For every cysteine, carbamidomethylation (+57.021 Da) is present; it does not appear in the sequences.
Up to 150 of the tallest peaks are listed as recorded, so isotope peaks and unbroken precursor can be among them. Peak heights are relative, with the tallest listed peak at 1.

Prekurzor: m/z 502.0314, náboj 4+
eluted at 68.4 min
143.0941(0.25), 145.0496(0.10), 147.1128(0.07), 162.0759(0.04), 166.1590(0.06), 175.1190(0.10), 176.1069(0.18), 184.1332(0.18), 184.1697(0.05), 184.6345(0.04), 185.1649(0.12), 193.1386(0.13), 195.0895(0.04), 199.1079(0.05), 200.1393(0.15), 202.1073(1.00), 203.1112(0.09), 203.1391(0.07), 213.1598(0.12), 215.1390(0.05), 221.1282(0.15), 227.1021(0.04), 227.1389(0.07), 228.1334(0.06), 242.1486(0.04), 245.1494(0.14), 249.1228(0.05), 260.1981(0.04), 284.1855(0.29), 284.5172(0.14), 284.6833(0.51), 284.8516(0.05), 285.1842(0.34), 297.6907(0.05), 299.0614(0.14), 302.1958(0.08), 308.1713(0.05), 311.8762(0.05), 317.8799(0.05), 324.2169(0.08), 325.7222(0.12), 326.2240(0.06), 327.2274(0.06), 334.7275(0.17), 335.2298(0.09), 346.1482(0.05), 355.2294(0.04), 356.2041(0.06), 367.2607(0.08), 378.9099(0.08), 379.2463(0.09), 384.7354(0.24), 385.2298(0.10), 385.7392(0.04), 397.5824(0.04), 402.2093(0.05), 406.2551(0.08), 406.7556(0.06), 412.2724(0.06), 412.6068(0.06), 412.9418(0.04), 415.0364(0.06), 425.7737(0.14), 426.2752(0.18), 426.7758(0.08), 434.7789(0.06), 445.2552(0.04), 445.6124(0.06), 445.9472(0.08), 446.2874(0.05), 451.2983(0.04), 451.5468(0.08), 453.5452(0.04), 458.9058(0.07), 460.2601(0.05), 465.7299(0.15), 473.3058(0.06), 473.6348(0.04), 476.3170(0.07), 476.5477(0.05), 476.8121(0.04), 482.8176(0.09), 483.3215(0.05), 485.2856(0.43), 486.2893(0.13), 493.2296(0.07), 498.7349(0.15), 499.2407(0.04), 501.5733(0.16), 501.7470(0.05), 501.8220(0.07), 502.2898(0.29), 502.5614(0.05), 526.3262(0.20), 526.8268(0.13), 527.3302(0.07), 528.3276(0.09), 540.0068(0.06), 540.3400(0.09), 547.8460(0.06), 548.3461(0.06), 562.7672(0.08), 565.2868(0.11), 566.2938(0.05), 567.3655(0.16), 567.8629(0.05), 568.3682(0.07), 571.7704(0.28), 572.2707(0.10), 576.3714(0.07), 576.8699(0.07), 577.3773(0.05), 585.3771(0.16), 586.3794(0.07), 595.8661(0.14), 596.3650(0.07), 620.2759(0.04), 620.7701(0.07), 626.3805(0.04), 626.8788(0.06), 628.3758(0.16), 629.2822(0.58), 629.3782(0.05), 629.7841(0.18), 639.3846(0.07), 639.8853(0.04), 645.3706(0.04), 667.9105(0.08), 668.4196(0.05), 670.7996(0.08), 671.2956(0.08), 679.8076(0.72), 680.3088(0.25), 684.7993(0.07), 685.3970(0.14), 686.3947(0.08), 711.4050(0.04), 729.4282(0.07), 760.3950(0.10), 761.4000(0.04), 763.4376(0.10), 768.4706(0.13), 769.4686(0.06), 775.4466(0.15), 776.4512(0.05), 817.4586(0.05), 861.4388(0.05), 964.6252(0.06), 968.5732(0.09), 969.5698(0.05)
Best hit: GHLWAYSPEPLRQPLLK
Reliability: 90%
Chemical formula: C95H145N25O23
Calculated mass: 2004.0945 Da
Intensity explained: 7%
Bonds covered: 8 of 16
Source protein: Unconventional myosin-VIIb (Myo7b, Q99MZ6)
Neutral mass: 2004.096 Da
Stretches of unproven order: G1-H2, W4-A5, P8-E9, P10-L15
What each peak is:
y1	147.1128
y2	260.1981
y8	964.6252
y8²⁺	482.8176
y10²⁺	595.8661
y10³⁺	397.5824
y11²⁺	639.3846
b2	195.0895
b3	308.1713
b5	565.2868
y7-NH3²⁺	425.7737
y8²⁺ 13C	483.3215
b5 13C	566.2938
y10²⁺ 13C	596.3650
y11²⁺ 13C	639.8853

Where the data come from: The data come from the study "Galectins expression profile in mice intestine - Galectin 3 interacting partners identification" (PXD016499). The sample comes from Mus musculus. Conditions of this sample: strain: C57BL/6; material: jejunum enterocytes. enzyme=trypsin. The data were collected using HCD fragmentation.